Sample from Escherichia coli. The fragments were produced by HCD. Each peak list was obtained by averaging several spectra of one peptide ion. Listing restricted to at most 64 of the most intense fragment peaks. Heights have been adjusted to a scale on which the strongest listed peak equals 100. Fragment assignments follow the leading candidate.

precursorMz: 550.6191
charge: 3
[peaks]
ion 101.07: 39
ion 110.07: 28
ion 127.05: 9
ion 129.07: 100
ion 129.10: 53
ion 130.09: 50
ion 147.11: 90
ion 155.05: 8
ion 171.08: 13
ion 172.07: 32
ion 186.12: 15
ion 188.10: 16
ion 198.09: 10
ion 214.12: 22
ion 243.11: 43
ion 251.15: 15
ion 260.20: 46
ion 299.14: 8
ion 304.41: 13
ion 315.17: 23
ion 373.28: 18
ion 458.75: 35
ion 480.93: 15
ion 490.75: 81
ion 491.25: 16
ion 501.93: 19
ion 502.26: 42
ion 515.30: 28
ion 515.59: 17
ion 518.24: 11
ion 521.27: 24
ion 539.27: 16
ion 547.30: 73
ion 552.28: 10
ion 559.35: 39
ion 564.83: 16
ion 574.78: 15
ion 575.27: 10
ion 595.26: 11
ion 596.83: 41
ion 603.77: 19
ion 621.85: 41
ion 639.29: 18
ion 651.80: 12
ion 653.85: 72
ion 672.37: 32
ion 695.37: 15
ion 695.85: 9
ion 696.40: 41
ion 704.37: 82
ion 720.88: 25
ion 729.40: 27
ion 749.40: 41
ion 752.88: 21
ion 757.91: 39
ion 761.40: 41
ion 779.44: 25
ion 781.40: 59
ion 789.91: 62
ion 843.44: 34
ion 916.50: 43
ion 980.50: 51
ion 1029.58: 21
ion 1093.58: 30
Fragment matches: 101.07 = a2, 110.07 = imm H, 129.07 = b2, 129.10 = y1-H2O, 130.09 = y1-NH3, 147.11 = y1, 172.07 = GN internal, 186.12 = NV-CO internal, 214.12 = NV internal, 243.11 = b3, 251.15 = IH internal, 260.20 = y2, 315.17 = TNV internal, 373.28 = y3, 458.75 = y8-CH4SO++, 490.75 = y8++, 491.25 = y8++ iso1, 515.30 = y9-CH4SO++, 547.30 = y9++, 559.35 = y5, 564.83 = y10-CH4SO++, 596.83 = y10++, 621.85 = y11-CH4SO++, 639.29 = b12++, 653.85 = y11++, 672.37 = y12-CH4SO++, 695.37 = y12-H2O++, 696.40 = y6, 704.37 = y12++, 729.40 = y13-CH4SO++, 752.88 = y13-NH3++, 757.91 = y14-CH4SO++, 761.40 = y13++, 779.44 = y7-CH4SO, 781.40 = y14-NH3++, 789.91 = y14++, 843.44 = y7, 916.50 = y8-CH4SO, 980.50 = y8, 1029.58 = y9-CH4SO, 1093.58 = y9
Matches: {"AGNTNVIHM[Oxidation]HGELLK": 0.99}
Mods: oxidation on M9 | Molecular formula: C70H116N22O22S | Intensity explained: 82% | Taxon: Escherichia coli | Residues the ladder does not order: G11-E12